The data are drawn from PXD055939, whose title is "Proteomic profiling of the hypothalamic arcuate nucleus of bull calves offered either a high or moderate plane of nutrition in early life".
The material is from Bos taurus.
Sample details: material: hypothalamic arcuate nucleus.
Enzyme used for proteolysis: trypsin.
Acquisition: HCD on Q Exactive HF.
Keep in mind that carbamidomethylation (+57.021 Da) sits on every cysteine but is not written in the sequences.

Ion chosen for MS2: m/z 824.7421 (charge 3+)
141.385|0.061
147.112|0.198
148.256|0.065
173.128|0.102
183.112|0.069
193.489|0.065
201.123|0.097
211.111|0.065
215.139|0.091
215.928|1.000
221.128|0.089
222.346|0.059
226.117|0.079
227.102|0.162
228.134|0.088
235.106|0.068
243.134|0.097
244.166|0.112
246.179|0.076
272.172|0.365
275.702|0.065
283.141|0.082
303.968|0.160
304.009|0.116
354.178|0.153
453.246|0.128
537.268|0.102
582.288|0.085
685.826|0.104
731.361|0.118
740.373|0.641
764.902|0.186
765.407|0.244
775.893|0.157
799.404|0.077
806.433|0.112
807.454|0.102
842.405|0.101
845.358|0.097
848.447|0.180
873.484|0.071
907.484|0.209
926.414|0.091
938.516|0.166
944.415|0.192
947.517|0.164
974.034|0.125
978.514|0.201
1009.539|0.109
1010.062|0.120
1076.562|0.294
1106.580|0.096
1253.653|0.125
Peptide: NAIDDGCVVPGAGAVEVAM[+15.9949]AEALVK (90%)
Bonds covered: 7 of 24; From protein: T-complex protein 1 subunit zeta (CCT6A, Q3MHL7); Position in protein: 400-424; Species: Bos taurus
What each peak is:
ion	m/z
y1	147.11
y2	246.18
y16^2	764.90
y16^2 isotope	765.41
b8	845.36
y8	848.45
b9-18	926.41
b9	944.42
y9	947.52
y10	1076.56